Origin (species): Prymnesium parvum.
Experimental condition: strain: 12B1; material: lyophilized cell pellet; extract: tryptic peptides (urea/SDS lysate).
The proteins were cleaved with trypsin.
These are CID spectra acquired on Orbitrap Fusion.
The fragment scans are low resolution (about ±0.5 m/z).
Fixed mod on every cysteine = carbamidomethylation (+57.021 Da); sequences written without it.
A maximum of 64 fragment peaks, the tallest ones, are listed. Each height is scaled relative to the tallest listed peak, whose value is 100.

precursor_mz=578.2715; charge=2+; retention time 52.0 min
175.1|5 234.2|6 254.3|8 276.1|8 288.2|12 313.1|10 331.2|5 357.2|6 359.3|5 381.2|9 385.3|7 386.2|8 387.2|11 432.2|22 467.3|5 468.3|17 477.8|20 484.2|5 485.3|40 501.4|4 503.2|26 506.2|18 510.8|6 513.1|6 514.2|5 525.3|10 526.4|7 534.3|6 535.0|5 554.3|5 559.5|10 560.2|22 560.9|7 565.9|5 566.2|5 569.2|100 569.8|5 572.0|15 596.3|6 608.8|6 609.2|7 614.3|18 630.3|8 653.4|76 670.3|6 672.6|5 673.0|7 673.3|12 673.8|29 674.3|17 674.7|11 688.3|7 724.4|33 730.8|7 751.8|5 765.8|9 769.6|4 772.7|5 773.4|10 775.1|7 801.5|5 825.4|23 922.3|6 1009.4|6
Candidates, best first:
1. GSWTAGQSFSK [99%]
Monoisotopic mass: 1154.5356 Da; Precursor error: -6.2 ppm; Matched intensity: 54%; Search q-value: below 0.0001; Source protein: glucose-6-phosphate 1-epimerase (AB1Y20_018758, A0AB34JSC0)
Fragment assignments: {"234.2": "y2", "313.1": "b3-H2O", "331.2": "b3", "381.2": "y3", "432.2": "b4", "468.3": "y4", "485.3": "b5-H2O", "503.2": "b5", "506.2": "y9^2", "560.2": "b6", "569.2": "p-H2O^2", "596.3": "y5", "653.4": "y6", "670.3": "b7-H2O", "688.3": "b7", "724.4": "y7", "825.4": "y8", "922.3": "b9", "1009.4": "b10"}